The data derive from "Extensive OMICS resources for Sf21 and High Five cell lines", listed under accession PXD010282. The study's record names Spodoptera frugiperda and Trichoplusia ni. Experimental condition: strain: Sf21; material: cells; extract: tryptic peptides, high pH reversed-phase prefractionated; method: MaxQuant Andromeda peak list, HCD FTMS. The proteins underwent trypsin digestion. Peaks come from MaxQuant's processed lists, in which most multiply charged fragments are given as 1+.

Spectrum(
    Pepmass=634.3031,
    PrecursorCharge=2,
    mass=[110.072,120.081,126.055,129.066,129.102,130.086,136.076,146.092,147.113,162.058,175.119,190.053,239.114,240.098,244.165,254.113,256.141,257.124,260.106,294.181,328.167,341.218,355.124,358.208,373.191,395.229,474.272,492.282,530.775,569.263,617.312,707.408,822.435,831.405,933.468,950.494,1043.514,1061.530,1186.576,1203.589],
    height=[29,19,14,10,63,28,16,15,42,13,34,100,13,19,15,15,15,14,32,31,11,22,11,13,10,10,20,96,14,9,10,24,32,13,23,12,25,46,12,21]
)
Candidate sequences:
#1 (ac)-M(ox)QQDSKPTFK [0.99]
Modifications: acetylation on the N-terminus and oxidation on M1 | Monoisotopic mass: 1266.5914 Da | Intensity explained: 62% | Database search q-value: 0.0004 | Order taken from the database: S5-K6
Ion assignments:
120.081,immonium F
129.102,y1-H2O
130.086,y1-NH3
147.113,y1
162.058,a1
190.053,b1
254.113,b2-CH4SO
257.124,int QQ
294.181,y2
395.229,y3
474.272,y4-H2O
492.282,y4
530.775,y9-H2O²⁺
707.408,y6
822.435,y7
933.468,y8-NH3
950.494,y8
1061.530,y9-NH3